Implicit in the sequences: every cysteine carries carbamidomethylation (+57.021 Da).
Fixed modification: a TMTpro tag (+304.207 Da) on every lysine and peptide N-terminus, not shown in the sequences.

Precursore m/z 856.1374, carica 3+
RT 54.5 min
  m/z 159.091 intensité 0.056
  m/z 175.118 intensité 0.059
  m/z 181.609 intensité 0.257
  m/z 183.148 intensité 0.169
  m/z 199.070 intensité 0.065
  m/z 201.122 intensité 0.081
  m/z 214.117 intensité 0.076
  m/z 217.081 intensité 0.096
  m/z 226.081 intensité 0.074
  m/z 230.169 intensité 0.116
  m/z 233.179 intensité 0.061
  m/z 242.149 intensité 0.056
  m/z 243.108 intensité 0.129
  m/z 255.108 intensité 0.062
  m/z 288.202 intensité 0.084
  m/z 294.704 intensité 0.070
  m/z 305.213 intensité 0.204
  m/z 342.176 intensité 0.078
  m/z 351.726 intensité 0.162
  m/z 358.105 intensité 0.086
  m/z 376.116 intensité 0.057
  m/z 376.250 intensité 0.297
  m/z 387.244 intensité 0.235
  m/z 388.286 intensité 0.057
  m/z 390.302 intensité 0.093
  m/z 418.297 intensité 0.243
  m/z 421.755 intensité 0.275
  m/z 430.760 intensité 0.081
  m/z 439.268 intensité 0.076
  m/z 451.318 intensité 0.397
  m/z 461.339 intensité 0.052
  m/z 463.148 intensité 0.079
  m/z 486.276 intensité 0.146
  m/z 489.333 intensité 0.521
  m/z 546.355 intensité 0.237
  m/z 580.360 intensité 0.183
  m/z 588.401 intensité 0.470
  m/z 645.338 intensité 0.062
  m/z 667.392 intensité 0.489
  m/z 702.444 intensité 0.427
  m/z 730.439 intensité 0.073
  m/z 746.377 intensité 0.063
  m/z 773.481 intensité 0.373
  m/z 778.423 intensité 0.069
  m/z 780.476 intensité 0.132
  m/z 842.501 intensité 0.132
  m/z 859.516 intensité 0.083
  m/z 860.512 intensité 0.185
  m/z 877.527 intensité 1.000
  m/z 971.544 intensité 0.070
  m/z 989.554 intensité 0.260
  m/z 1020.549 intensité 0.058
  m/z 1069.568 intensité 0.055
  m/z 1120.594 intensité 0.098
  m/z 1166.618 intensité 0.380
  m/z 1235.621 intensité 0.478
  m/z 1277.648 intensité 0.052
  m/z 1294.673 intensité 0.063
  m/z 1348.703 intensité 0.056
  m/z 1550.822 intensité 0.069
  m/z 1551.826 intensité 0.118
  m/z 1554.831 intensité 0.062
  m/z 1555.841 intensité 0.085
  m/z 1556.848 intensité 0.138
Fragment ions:
y1 +K	451.318
y2 +E	580.360
y3 +S	667.392
y4 +L	780.476
y5 +P	877.527
y5(2+)	439.268
b1 +A	376.250
b2 +I	489.333
b3 +V	588.401
b4 +N	702.444
b5 +A	773.481
b6 +S	860.512
b7 +E	989.554
b8 +M	1120.594
b9 +D	1235.621
b10 +I	1348.703
y5-H2O	859.516
b6-H2O	842.501
b7-H2O	971.544
a2	461.339
internal SE-H2O	199.070
internal LS	201.122
internal VN	214.117
internal SE	217.081
internal IQ	242.149
internal QN	243.108
internal QNV	342.176
internal EMD-H2O	358.105
internal EMD	376.116
internal SEMD	463.148
cleaved tag	305.213
Putative IDs: {"AIVNASEMDIQNVPLSEK": "99%"}
PTMs: only the fixed ones | Molecular formula: C99[13C]14H190N24[15N]4O36S | Theoretical neutral mass: 2565.3969 Da | Precursor error: -2.6 ppm | Measured neutral mass: 2565.390 Da

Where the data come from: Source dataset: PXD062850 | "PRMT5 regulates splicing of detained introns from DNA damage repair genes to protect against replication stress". The sample was obtained from Homo sapiens. Protein digestion was performed with trypsin. The instrument was Orbitrap Eclipse, and the fragmentation method was HCD.